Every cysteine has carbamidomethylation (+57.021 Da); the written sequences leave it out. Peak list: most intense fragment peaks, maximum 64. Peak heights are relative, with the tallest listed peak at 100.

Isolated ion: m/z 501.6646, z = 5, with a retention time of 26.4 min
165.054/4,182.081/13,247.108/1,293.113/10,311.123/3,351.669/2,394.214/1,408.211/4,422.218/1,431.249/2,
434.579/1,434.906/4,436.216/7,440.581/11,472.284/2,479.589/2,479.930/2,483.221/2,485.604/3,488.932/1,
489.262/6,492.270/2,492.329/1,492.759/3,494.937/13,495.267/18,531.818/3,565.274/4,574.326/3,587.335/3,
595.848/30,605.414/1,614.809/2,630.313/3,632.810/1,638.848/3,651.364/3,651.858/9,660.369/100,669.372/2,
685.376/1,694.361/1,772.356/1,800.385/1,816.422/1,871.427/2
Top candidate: NECKRGDIVGVEGFPGKSKKGEL (0.60)
Fragment ions: {"472.284": "y9²⁺", "565.274": "b10²⁺", "574.326": "y11²⁺", "614.809": "b11²⁺", "638.848": "y12²⁺"}

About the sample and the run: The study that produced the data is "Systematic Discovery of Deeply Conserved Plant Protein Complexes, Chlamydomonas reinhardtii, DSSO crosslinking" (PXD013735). The sample derives from Chlamydomonas reinhardtii. The protease here was chymotrypsin. Data were collected with CID fragmentation on Orbitrap Fusion Lumos.